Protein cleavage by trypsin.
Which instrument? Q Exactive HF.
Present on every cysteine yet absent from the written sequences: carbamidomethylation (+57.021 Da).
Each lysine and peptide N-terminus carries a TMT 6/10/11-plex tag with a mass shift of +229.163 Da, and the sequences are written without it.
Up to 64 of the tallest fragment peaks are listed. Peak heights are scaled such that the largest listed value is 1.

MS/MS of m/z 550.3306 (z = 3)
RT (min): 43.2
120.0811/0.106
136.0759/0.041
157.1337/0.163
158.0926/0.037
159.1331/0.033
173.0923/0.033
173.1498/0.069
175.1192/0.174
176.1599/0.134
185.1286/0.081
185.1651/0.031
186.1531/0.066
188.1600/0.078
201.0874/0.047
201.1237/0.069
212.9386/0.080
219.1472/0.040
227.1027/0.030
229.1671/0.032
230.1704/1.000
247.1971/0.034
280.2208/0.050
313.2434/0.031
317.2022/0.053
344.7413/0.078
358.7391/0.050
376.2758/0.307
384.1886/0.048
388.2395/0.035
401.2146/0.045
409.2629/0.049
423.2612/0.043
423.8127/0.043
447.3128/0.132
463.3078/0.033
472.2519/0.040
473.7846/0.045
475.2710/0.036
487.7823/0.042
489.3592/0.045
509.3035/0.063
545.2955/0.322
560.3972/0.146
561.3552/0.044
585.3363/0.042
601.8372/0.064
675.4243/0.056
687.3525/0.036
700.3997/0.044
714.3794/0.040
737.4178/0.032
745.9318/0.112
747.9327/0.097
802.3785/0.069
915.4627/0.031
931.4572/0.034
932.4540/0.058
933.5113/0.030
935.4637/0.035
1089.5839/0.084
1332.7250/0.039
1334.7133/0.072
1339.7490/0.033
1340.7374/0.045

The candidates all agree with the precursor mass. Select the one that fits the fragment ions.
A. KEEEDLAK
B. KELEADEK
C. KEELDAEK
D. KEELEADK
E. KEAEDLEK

A

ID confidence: confident, 99%
Peaks accounted for: {"whole tag": 230.1704, "b2++": 358.7391, "y1": 376.2758, "b3++": 423.2612, "y2": 447.3128, "b4++": 487.7823, "b5++": 545.2955, "y3": 560.3972, "b6++": 601.8372, "y4": 675.4243, "y6": 933.5113, "b5": 1089.5839}